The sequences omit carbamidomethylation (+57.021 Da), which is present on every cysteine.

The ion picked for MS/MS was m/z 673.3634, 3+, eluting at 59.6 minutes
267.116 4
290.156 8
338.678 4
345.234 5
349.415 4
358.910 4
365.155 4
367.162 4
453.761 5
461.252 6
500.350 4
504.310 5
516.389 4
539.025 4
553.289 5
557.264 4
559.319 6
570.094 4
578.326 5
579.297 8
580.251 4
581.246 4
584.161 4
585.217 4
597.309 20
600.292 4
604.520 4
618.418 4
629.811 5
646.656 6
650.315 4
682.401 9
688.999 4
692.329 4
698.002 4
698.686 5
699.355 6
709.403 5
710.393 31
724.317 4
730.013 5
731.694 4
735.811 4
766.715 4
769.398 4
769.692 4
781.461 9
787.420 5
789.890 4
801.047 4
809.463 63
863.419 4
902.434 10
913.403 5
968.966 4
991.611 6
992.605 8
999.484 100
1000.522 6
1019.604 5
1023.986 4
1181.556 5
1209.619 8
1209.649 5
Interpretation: NRQPTIVPIPDNNVDIGR - strong, 90%
PTMs: none; Calculated mass: 2017.0705 Da; Matched intensity: 54%; Backbone bonds with an ion: 7 of 17; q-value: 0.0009
Assigned peaks: 559.32: y5+, 902.43: y8+, 999.48: y9+, 1209.62: y11+, 597.31: b5+, 710.39: b6+, 809.46: b7+, 453.76: b8++, 1019.60: b9+, 769.40: y7-H2O+, 579.30: b5-H2O+, 290.16: b5-H2O++, 682.40: a6+

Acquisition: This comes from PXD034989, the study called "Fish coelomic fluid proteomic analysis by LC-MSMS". Protein digestion was performed with trypsin. Spectra were acquired on timsTOF Pro.